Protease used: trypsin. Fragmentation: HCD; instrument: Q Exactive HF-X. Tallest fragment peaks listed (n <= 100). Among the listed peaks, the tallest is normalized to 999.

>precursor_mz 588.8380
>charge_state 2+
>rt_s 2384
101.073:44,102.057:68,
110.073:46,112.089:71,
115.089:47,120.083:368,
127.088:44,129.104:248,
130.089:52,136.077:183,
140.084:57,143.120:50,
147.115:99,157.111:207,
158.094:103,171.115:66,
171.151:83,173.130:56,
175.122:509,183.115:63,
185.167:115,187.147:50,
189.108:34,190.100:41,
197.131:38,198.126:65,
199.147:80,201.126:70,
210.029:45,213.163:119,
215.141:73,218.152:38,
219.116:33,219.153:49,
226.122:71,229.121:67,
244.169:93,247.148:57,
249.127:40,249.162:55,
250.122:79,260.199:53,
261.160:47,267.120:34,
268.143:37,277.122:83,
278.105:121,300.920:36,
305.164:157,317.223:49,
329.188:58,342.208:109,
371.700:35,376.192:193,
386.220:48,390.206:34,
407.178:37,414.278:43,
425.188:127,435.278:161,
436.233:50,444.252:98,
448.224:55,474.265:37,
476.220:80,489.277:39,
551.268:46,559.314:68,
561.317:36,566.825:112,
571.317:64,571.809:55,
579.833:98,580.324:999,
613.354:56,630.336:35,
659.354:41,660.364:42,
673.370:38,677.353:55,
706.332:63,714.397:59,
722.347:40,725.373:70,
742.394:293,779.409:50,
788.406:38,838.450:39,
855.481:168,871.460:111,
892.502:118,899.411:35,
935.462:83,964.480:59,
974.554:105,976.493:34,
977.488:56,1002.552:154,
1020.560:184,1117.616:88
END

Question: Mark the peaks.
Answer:
580.32 parent-NH3^2+
175.12 y1
120.08 imm(F)
742.39 b6
157.11 y1-H2O
1020.56 y8
855.48 b7
435.28 y3
305.16 y2-NH3
1002.55 b8
892.50 y7
974.55 a8
158.09 y1-NH3
579.83 parent-H2O^2+
112.09 imm(R-NH3)
725.37 b6-NH3
102.06 imm(E)
714.40 a6
329.19 int LTN
613.35 b5
779.41 y6
101.07 imm(Q)
838.45 b7-NH3
268.14 b2-NH3
371.70 b6^2+
390.21 int ELF

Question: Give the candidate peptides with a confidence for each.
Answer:
  RQLTNELFR 99%

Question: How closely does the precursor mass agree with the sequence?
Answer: The m/z should be 588.8278 in theory, so the error is +17.3 ppm.

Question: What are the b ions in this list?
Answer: b5, b6, b7 and b8.

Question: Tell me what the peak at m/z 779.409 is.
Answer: What appears at m/z 779.409 is y6, namely the last 6 residues (TNELFR), charge 1+.

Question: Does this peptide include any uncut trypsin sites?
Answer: No cut occurred after R1, so the count is 1.